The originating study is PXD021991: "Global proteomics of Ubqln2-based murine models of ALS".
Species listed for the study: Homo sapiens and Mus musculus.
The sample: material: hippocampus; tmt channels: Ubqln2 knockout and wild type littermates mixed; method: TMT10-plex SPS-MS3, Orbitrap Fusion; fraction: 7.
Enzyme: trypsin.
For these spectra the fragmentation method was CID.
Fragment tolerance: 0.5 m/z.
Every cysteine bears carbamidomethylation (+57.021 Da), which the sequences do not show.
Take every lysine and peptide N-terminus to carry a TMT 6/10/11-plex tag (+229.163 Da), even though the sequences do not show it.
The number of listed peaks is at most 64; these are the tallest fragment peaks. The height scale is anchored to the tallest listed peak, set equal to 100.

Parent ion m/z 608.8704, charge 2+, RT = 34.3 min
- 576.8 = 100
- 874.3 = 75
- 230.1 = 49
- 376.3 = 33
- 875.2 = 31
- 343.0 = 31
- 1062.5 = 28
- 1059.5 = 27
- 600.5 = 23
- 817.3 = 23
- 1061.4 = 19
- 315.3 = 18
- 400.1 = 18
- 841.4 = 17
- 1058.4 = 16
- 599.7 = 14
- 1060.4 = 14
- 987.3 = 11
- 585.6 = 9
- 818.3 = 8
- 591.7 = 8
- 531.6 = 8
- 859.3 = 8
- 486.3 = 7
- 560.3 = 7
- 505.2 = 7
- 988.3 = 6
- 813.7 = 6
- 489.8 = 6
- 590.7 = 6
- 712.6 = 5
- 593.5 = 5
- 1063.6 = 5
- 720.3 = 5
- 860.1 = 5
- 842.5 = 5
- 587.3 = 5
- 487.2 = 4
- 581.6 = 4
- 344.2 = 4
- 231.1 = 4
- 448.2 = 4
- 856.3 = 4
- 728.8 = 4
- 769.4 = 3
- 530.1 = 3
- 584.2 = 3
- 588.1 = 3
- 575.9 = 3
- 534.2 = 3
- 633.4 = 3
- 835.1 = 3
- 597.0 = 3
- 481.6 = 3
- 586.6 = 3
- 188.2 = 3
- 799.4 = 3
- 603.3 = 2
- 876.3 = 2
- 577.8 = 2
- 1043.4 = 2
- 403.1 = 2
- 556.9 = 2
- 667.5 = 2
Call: IGPSQEK, near certain
PTMs: only the fixed ones
Elemental formula: C48[13C]8H95N11[15N]2O16
Theoretical neutral mass: 1215.7229 Da
Precursor error: +2.8 ppm
Share of listed intensity explained: 40%
Cleavages seen: 6 of 6
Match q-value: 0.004
Order not shown by the fragments: none
Matched peaks: 315.3 is a1; 343.0 is b1; 376.3 is y1; 400.1 is b2; 505.2 is y2; 584.2 is b4; 599.7 is precursor-H2O(2+); 633.4 is y3; 720.3 is y4; 799.4 is y5-H2O; 817.3 is y5; 818.3 is y5 M+1; 841.4 is b6; 842.5 is b6 M+1; 856.3 is y6-H2O; 874.3 is y6; 875.2 is y6 M+1